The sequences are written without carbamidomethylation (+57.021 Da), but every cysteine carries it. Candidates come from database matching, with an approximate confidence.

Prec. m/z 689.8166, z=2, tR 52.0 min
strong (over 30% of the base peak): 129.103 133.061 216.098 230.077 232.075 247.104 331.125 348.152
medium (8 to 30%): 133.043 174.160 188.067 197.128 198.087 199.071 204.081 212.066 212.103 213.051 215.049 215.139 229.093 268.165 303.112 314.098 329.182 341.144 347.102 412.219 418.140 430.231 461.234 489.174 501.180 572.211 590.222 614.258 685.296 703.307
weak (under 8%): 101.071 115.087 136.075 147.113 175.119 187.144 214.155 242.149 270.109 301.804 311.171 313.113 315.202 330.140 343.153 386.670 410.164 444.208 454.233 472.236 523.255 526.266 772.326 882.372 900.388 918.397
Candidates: {"ACADATLSQITNN": 0.99}
Error: -0.6 ppm; Share of listed intensity explained: 71%; Cleavages seen: 10 of 12; Order not shown by the fragments: A1-C2, S8-Q9
Annotated peaks:
mz,ion
133.061,y1
247.104,y2
348.152,y3
461.234,y4
232.075,b2
303.112,b3
418.140,b4
489.174,b5
590.222,b6
703.307,b7
918.397,b9
229.093,y2-H2O
230.077,y2-NH3
330.140,y3-H2O
331.125,y3-NH3
444.208,y4-NH3
572.211,b6-H2O
685.296,b7-H2O
772.326,b8-H2O
900.388,b9-H2O
204.081,a2
187.144,internal TL-CO
197.128,internal TL-H2O
198.087,internal SQ-H2O
214.155,internal QI-CO
215.139,internal TL
216.098,internal SQ
242.149,internal QI
311.171,internal LSQ-H2O
329.182,internal LSQ
347.102,internal CAD
430.231,internal TLSQ
101.071,imm. Q
133.043,imm. C(cam)

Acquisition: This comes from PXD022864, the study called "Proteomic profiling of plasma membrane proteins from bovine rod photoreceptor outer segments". Organisms in this study: Bos taurus and Mus musculus. Recorded for this sample: material: retina serial section; section number: 2. enzyme=trypsin. Instrument: Q Exactive HF, HCD.